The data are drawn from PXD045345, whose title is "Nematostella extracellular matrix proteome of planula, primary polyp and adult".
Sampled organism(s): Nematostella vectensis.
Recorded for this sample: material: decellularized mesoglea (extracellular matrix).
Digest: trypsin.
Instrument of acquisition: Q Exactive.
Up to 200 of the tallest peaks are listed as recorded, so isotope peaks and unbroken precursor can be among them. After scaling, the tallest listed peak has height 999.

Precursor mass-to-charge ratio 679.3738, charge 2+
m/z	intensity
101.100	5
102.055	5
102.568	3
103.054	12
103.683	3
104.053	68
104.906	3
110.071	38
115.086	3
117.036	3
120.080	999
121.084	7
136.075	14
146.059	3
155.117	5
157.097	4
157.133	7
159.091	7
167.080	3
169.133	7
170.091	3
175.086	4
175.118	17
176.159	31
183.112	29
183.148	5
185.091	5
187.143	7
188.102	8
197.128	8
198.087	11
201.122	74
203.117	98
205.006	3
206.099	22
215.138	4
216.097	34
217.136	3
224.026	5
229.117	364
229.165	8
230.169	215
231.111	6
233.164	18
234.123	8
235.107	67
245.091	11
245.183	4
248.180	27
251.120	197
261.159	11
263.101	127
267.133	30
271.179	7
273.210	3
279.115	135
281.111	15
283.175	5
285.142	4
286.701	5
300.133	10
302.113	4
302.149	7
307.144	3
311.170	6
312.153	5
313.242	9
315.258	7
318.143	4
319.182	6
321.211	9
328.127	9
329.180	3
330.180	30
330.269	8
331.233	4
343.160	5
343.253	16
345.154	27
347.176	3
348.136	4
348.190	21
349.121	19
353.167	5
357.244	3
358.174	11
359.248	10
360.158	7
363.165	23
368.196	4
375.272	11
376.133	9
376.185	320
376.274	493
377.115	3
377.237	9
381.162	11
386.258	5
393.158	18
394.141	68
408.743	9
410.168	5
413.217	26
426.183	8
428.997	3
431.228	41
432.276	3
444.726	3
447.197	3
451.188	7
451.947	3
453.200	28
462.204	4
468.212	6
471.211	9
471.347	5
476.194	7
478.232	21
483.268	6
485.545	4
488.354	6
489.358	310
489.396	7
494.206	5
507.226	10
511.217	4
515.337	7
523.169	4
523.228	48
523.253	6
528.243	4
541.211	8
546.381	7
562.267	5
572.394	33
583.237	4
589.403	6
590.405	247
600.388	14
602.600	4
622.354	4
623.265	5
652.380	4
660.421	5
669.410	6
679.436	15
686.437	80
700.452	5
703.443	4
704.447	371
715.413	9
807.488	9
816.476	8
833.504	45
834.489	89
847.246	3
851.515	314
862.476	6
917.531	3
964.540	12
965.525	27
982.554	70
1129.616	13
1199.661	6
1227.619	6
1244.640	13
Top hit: IDFMFNTLK[TMT6plex]
Estimated confidence: confident, 99%
Molecular formula: C61[13C]4H101N12[15N]O16S; Monoisotopic mass: 1356.7314 Da; Precursor mass error: +1.2 ppm; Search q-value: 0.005; Precursor neutral mass: 1356.733 Da; Residues whose order the peaks leave open: none
Fragment annotation: 104.053 is Imm-M, 120.080 is Imm-F, 121.084 is Imm-F iso1, 187.143 is internal TL-CO, 188.102 is internal NT-CO, 197.128 is internal TL-H2O, 198.087 is internal NT-H2O, 201.122 is a2, 215.138 is internal TL, 216.097 is internal NT, 229.117 is b2, 230.169 is whole tag, 235.107 is internal DF-CO, 251.120 is internal FM-CO, 263.101 is internal DF, 279.115 is internal FM, 311.170 is internal NTL-H2O, 329.180 is internal NTL, 345.154 is internal FNT-H2O, 348.190 is a3, 358.174 is b3-H2O, 359.248 is y1-NH3, 363.165 is internal FNT, 376.185 is b3, 376.274 is y1, 393.158 is internal MFN, 394.141 is internal DFM, 426.183 is internal FMF, 471.347 is y2-H2O, 483.268 is y6-NH3²⁺, 489.358 is y2, 494.206 is internal MFNT, 507.226 is b4, 541.211 is internal DFMF, 572.394 is y3-H2O, 590.405 is y3, 686.437 is y4-H2O, 704.447 is y4, 833.504 is y5-H2O, 834.489 is y5-NH3, 851.515 is y5, 964.540 is y6-H2O, 965.525 is y6-NH3, 982.554 is y6, 1129.616 is y7, 1227.619 is y8-NH3, 1244.640 is y8